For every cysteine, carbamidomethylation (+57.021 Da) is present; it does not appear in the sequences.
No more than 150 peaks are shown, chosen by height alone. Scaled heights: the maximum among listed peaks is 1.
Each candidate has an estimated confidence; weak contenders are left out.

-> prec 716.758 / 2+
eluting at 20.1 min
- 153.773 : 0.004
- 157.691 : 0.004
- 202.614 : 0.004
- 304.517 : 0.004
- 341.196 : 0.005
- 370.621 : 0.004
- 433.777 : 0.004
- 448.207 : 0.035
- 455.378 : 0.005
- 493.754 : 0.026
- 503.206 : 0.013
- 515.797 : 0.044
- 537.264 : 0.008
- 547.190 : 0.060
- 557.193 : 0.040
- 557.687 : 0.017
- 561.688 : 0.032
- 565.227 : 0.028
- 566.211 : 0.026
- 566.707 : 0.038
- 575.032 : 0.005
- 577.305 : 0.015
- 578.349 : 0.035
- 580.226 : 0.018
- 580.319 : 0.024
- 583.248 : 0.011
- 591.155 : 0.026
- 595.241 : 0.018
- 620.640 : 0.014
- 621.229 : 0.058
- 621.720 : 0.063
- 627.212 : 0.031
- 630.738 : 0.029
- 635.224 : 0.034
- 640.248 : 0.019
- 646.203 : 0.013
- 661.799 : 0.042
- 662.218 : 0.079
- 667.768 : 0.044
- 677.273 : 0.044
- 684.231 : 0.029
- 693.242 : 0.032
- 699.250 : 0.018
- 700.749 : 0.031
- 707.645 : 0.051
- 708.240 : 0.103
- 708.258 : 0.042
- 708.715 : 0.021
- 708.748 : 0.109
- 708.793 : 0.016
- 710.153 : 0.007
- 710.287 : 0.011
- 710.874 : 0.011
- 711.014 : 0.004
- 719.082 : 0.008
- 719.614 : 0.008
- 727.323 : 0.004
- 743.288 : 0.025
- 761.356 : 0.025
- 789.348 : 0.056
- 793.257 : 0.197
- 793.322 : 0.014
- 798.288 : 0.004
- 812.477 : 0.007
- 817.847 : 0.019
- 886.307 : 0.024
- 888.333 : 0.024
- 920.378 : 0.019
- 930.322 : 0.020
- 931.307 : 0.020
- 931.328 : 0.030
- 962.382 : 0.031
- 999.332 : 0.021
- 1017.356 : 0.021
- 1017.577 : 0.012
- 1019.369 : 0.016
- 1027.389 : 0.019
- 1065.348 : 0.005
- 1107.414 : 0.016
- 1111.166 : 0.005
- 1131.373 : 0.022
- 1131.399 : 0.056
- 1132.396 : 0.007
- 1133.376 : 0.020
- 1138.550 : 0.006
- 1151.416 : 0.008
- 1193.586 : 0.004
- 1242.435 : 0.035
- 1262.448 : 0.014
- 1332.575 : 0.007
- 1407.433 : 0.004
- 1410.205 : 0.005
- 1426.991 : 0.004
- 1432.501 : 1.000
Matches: {"(+42.01)-MQNSHMDEY(+79.97)R": "confident, 99%"}
Chemical formula: C54H82N17O23PS2
Matched intensity: 59%
Backbone bonds with an ion: 6 of 9
Protein: Pre-mRNA-processing factor 39 (PRPF39, Q86UA1)
Measured neutral mass: 1431.501 Da
Order taken from the database: M1-Q2, E8-R10
Fragment assignments: 547.190 y3, 662.218 y4, 793.257 y5, 930.322 y6, 1017.356 y7, 1131.399 y8, 640.248 b5, 886.307 b7, 999.332 y7-H2O, 557.193 y8-H2O++, 557.687 y8-NH3++, 1242.435 y9-NH3, 621.229 y9-H2O++, 621.720 y9-NH3++, 667.768 prec-H3PO4++, 708.240 prec-NH3++, 1432.501 prec, 708.748 prec-NH3++ iso1, 1132.396 y8 iso1

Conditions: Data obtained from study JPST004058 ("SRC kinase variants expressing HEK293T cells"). Material from Homo sapiens was analysed. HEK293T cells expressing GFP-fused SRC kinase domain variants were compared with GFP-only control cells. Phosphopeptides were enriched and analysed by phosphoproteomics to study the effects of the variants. The sample: strain: HEK293T; material: cell lysate; extract: TiO2 phosphopeptide enrichment. For digestion, trypsin was used.